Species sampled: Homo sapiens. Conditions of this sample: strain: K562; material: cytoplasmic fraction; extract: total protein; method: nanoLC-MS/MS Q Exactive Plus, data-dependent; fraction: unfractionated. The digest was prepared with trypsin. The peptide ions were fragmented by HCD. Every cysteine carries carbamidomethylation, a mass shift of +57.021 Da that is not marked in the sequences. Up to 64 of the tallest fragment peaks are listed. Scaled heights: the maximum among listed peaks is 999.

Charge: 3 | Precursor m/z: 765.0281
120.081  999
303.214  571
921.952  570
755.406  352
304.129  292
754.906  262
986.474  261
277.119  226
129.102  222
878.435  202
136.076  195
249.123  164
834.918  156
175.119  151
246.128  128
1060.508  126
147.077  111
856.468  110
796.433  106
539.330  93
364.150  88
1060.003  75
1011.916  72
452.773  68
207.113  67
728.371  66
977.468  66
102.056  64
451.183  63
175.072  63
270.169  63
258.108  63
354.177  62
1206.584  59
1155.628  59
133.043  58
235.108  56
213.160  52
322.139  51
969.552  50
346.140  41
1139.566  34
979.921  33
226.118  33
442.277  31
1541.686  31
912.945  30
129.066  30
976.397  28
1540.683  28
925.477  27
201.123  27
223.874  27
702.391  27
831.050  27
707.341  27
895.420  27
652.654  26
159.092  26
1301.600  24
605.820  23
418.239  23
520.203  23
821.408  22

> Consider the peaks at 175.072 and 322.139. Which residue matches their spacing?
Spacing 147.067 -> phenylalanine (F), residue mass 147.068.

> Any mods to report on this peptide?
No, none.

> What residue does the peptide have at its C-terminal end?
Residue: arginine (R).

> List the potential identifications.
SSFESSCPQQWIKYFDKR, probability 0.99

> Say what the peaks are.
120.081 [imm F]; 303.214 [y2]; 921.952 [y14++]; 755.406 [y11++ iso1]; 304.129 [b3-H2O]; 754.906 [y11++]; 986.474 [y15++]; 277.119 [int FE]; 878.435 [y13++]; 136.076 [imm Y]; 249.123 [int FE-CO]; 834.918 [y12++]; 175.119 [y1]; 147.077 [a2]; 856.468 [y6]; 364.150 [int SFE]; 207.113 [int SF-CO]; 728.371 [y5]; 977.468 [y15-H2O++]; 102.056 [imm E]; 451.183 [b4]; 175.072 [b2]; 354.177 [int PQQ]; 1155.628 [y8]; 133.043 [imm C(cam)]; 235.108 [int SF]; 322.139 [b3]; 969.552 [y7]; 346.140 [int SFE-H2O]; 226.118 [int PQ]; 912.945 [y14-H2O++]; 159.092 [imm W]; 418.239 [y3]; 520.203 [b5-H2O]

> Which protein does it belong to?
Cytochrome c oxidase assembly factor 6 homolog (COA6, Q5JTJ3), residues 84 to 101.

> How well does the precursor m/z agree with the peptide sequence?
Theoretical m/z = 765.0284, thus error = -0.4 ppm.

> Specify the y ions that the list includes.
y1, y2, y3, y5, y6, y7, y8, y11, y12, y13, y14 and y15.

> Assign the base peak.
The ion imm F gives the peak at m/z 120.081; it corresponds to the immonium ion of phenylalanine.